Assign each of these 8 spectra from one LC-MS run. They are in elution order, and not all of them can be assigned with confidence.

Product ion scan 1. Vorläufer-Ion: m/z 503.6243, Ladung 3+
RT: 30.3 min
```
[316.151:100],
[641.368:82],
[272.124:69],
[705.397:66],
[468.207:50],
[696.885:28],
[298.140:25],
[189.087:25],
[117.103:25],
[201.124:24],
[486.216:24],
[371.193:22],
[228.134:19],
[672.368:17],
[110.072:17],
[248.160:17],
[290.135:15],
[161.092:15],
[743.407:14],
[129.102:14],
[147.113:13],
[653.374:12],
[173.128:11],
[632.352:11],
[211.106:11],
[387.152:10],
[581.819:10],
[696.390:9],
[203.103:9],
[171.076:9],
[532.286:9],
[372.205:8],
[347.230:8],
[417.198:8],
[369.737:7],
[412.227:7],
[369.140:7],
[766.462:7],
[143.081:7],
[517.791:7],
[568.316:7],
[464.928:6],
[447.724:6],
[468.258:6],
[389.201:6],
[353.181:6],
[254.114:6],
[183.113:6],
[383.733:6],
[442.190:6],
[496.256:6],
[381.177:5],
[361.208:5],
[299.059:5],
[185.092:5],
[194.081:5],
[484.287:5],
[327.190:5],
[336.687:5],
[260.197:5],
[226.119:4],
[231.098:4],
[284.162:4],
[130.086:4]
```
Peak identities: {"147.11": "y1 +K", "248.16": "y2 +T", "347.23": "y3 +V", "484.29": "y4 +H", "672.37": "y6 +ST", "336.69": "y6++", "743.41": "y7 +A", "372.21": "y7++", "641.37": "y12++", "705.40": "y13++ +Q", "228.13": "b2 +VQ", "653.37": "b6", "327.19": "b6++", "766.46": "b7 +L", "383.73": "b7++", "581.82": "b11++", "129.10": "y1-H2O", "130.09": "y1-NH3", "696.39": "y13-H2O++", "696.89": "y13-NH3++", "211.11": "b2-NH3", "110.07": "imm H"}
Possible sequences:
1) VQARPTLASTHVTK | confident, 99%
Chemical formula: C65H113N21O20
Calculated monoisotopic mass: 1507.8471 Da
Error: +2.6 ppm
Measured neutral mass: 1507.851 Da

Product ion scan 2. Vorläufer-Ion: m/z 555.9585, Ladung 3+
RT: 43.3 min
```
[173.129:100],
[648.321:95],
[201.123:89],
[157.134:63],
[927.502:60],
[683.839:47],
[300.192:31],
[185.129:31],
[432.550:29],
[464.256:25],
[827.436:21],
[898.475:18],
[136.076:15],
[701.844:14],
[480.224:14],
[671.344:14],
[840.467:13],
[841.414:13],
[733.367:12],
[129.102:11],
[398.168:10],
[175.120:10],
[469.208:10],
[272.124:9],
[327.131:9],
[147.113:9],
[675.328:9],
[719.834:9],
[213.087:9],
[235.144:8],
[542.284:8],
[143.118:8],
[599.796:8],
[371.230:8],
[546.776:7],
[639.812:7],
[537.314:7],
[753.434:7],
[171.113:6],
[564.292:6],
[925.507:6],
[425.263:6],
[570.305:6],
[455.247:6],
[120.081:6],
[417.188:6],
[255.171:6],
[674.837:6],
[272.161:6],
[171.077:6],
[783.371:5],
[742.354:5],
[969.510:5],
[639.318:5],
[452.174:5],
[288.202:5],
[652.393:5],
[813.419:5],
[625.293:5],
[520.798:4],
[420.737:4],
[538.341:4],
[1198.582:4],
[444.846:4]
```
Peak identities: {"147.11": "y1 +K", "570.31": "y5", "671.34": "y6 +T", "827.44": "y8 +GV", "898.48": "y9 +A", "969.51": "y10 +A", "542.28": "y11++ +N", "1198.58": "y12 +D", "599.80": "y12++", "648.32": "y13++ +P", "683.84": "y14++ +A", "733.37": "y15++ +V", "201.12": "b2 +SL", "300.19": "b3 +V", "371.23": "b4 +A", "129.10": "y1-H2O", "639.32": "y13-H2O++", "639.81": "y13-NH3++", "674.84": "y14-H2O++", "675.33": "y14-NH3++", "173.13": "a2", "143.12": "internal VA-CO", "171.11": "internal VA", "213.09": "internal PD", "327.13": "internal PDN", "398.17": "internal APDN", "469.21": "internal PDNAA"}
Possible sequences:
1) SLVAPDNAAGVTHSAQK | confident, 99%
Chemical formula: C70H116N22O25
Calculated monoisotopic mass: 1664.8482 Da
Error: +3.3 ppm
Measured neutral mass: 1664.854 Da

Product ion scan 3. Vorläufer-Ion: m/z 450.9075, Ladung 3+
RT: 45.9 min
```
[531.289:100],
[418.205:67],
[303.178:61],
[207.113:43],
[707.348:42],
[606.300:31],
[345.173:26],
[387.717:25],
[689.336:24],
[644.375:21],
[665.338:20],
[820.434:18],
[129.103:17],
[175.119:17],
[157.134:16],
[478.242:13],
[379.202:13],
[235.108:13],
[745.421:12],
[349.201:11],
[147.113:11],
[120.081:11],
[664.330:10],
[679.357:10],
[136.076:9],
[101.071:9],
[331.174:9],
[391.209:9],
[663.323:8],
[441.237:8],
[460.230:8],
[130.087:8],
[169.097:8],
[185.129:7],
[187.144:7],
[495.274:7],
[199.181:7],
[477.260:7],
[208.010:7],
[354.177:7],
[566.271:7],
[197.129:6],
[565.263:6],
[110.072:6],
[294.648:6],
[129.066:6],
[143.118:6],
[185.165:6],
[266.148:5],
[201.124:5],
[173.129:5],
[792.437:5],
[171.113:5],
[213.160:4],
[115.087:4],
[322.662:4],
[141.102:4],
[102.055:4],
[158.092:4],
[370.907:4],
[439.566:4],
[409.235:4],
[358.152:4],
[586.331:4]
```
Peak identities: {"175.12": "y1 +R", "303.18": "y3 +GA", "418.21": "y4 +D", "531.29": "y5 +L", "266.15": "y5++", "644.38": "y6 +L", "745.42": "y7 +T", "391.21": "b3 +RYA", "478.24": "b4 +S", "606.30": "b5 +Q", "707.35": "b6 +T", "354.18": "b6++", "820.43": "b7 +L", "158.09": "y1-NH3", "460.23": "b4-H2O", "294.65": "b5-H2O++", "689.34": "b6-H2O", "345.17": "b6-H2O++", "679.36": "a6", "792.44": "a7", "129.07": "internal GA", "207.11": "internal YA-CO", "235.11": "internal YA", "101.07": "imm Q", "136.08": "imm Y"}
Possible sequences:
1) RYASQTLLDGAR | confident, 99%
Chemical formula: C57H95N19O19
Calculated monoisotopic mass: 1349.7052 Da
Error: -3.3 ppm
Measured neutral mass: 1349.701 Da

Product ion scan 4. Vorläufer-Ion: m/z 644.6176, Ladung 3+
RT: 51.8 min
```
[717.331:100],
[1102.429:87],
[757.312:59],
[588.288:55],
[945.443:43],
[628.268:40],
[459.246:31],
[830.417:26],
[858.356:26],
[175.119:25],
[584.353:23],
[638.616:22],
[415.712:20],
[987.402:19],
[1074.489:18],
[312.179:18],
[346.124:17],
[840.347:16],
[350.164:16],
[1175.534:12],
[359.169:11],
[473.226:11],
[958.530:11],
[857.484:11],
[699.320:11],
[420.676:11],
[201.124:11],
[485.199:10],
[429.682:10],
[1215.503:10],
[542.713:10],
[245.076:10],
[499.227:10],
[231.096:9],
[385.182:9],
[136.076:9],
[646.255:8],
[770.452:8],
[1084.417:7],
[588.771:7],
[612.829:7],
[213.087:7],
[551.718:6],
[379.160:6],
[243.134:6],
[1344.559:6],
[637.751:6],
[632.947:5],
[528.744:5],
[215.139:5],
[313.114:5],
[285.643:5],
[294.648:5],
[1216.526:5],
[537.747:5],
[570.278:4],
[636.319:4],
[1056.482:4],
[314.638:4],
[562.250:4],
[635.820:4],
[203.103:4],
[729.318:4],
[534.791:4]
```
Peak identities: {"175.12": "y1 +R", "312.18": "y2 +H", "459.25": "y3 +F", "588.29": "y4 +E", "294.65": "y4++", "717.33": "y5 +E", "359.17": "y5++", "830.42": "y6 +I", "415.71": "y6++", "945.44": "y7 +D", "473.23": "y7++", "1074.49": "y8 +E", "537.75": "y8++", "1175.53": "y9 +T", "385.18": "b3 +[Acetyl]-RAD", "499.23": "b4 +N", "628.27": "b5 +E", "314.64": "b5++", "757.31": "b6 +E", "379.16": "b6++", "858.36": "b7 +T", "429.68": "b7++", "987.40": "b8 +E", "1102.43": "b9 +D", "551.72": "b9++", "1215.50": "b10 +I", "1344.56": "b11 +E", "570.28": "y4-H2O", "285.64": "y4-H2O++", "699.32": "y5-H2O", "350.16": "y5-H2O++", "1056.48": "y8-H2O", "528.74": "y8-H2O++", "840.35": "b7-H2O", "420.68": "b7-H2O++", "485.20": "b8-H2O++", "1084.42": "b9-H2O", "542.71": "b9-H2O++", "729.32": "a6", "638.62": "prec-H2O+++", "203.10": "internal ET-CO", "213.09": "internal ET-H2O", "215.14": "internal IE-CO", "231.10": "internal ET", "243.13": "internal IE", "245.08": "internal ED", "346.12": "internal TED"}
Possible sequences:
1) [Acetyl]-RADNEETEDIEEFHR | likely, 70%
2) something else | unlikely, 30%
Measured neutral mass: 1930.831 Da

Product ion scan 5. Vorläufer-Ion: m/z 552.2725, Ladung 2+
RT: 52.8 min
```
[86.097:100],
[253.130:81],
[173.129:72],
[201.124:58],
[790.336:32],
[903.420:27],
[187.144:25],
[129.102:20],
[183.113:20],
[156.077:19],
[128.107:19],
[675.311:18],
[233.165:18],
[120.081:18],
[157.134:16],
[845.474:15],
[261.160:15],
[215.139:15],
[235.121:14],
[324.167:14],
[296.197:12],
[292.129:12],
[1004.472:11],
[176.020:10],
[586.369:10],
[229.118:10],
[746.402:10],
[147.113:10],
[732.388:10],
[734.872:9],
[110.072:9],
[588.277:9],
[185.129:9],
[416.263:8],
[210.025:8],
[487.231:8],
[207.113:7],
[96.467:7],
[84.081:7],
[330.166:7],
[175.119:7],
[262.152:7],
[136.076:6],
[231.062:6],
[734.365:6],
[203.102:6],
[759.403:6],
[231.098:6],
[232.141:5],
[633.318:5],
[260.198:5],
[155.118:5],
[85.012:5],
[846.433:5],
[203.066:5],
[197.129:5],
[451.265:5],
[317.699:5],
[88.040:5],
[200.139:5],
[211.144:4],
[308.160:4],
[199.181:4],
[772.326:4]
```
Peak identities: {"156.08": "y1 +H", "253.13": "y2 +P", "324.17": "y3 +A", "487.23": "y4 +Y", "588.28": "y5 +T", "675.31": "y6 +S", "790.34": "y7 +D", "903.42": "y8 +L", "1004.47": "y9 +T", "201.12": "b2 +VT", "235.12": "y2-H2O", "772.33": "y7-H2O", "183.11": "b2-H2O", "296.20": "b3-H2O", "173.13": "a2", "187.14": "internal TL-CO", "197.13": "internal TL-H2O", "203.07": "internal DS", "215.14": "internal TL", "229.12": "internal LD", "330.17": "internal TLD", "86.10": "imm L/I", "88.04": "imm D", "110.07": "imm H", "136.08": "imm Y"}
Possible sequences:
1) VTLDSTYAPH | confident, 99%
Chemical formula: C49H74N12O17
Calculated monoisotopic mass: 1102.5295 Da
Error: +0.9 ppm
Measured neutral mass: 1102.530 Da

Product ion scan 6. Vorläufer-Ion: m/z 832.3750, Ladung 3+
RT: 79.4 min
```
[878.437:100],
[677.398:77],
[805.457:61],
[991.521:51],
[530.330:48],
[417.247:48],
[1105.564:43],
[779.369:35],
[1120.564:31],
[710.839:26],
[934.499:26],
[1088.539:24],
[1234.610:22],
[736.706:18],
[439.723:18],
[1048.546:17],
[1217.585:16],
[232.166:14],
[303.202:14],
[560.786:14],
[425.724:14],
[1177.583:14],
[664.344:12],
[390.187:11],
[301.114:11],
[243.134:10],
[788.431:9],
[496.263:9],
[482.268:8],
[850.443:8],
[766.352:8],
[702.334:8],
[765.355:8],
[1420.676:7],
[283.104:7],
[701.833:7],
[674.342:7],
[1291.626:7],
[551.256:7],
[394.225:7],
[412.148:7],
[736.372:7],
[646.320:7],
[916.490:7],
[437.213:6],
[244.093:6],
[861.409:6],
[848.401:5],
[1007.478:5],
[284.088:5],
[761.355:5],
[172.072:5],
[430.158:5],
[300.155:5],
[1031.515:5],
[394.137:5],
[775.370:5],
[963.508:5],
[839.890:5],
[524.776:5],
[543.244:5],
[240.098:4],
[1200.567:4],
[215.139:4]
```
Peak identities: {"878.44": "y8", "439.72": "y8++", "991.52": "y9 +I", "496.26": "y9++", "710.84": "y13++", "861.41": "y8-NH3", "701.83": "y13-H2O++", "283.10": "internal ENG-H2O", "301.11": "internal ENG", "702.33": "y13-H2O++ isotope"}
Possible sequences:
1) DDQSAENGQKPGDC[Carbamidomethyl]IC[Carbamidomethyl]KPGFGGR isolated at M+2 | possible, 45%
2) something else | possible, 55%
Measured neutral mass: 2494.103 Da (M+2 peak)

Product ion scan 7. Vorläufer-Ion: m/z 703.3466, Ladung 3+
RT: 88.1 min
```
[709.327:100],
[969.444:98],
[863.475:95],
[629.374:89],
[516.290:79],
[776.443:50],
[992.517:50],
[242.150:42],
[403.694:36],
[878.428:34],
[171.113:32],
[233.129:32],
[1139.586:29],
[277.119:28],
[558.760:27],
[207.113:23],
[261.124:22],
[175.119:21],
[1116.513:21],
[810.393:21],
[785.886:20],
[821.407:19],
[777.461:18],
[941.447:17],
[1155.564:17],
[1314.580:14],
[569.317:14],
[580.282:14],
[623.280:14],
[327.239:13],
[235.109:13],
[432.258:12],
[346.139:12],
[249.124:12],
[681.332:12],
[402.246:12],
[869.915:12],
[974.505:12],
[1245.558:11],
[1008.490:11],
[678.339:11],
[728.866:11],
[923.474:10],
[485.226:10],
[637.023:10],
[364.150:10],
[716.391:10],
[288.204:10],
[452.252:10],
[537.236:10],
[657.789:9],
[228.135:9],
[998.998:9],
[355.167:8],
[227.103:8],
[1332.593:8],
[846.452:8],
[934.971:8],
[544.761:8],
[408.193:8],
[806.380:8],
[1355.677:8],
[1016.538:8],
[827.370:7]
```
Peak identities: {"175.12": "y1 +R", "806.38": "y8", "403.69": "y8++", "969.44": "y9 +Y", "485.23": "y9++", "1116.51": "y10 +F", "558.76": "y10++", "1245.56": "y11 +E", "623.28": "y11++", "1332.59": "y12 +S", "1314.58": "y12-H2O", "657.79": "y12-H2O++"}
Possible sequences:
1) KEQAKSTSEFYDPFTGGGR isolated at M+3 | possible, 45%
2) something else | possible, 55%
Measured neutral mass: 2107.018 Da (M+3 peak)

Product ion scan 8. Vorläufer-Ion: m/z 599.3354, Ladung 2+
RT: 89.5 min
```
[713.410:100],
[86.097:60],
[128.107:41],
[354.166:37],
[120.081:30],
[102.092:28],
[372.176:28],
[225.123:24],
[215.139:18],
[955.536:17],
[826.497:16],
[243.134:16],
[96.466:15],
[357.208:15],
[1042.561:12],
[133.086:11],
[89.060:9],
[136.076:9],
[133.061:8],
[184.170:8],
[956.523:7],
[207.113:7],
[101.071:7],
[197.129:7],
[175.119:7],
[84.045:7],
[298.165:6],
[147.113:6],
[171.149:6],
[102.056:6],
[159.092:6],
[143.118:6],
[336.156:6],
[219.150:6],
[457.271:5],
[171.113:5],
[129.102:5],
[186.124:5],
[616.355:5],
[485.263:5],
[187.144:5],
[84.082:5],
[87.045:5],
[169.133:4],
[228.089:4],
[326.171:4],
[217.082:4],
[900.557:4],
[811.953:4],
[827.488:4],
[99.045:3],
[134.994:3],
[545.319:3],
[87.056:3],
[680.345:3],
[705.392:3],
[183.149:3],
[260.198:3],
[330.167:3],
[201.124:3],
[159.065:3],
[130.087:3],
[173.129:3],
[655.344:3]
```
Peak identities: {"175.12": "y1 +R", "545.32": "y4 +WLA", "616.36": "y5 +A", "713.41": "y6 +P", "357.21": "y6++", "826.50": "y7 +L", "955.54": "y8 +E", "1042.56": "y9 +S", "243.13": "b2 +[Acetyl]-LS", "372.18": "b3 +E", "485.26": "b4 +L", "225.12": "b2-H2O", "354.17": "b3-H2O", "128.11": "a1", "215.14": "a2", "217.08": "internal SE", "330.17": "internal SEL", "84.05": "imm E-H2O", "86.10": "imm L/I", "102.06": "imm E", "159.09": "imm W"}
Possible sequences:
1) [Acetyl]-LSELPAWLAR | probable, 85%
2) something else | unlikely, 15%
Chemical formula: C56H88N14O15
Calculated monoisotopic mass: 1196.6554 Da
Error: +0.7 ppm
Measured neutral mass: 1196.656 Da

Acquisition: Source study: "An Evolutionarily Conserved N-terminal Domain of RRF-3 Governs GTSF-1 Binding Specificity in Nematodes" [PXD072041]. The study covers Caenorhabditis briggsae and Pristionchus pacificus. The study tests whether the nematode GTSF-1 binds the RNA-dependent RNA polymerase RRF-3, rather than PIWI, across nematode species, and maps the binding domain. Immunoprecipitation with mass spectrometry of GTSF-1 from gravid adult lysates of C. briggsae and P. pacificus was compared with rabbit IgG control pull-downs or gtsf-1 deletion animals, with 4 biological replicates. Conditions of this sample: material: whole animals (gravid adults); genotype: wild type; treatment: IgG control (rabbit IgG); time: adult; extract: immunoprecipitation. The peptides come from proteins digested with trypsin. Data were collected with HCD fragmentation on Q Exactive Plus.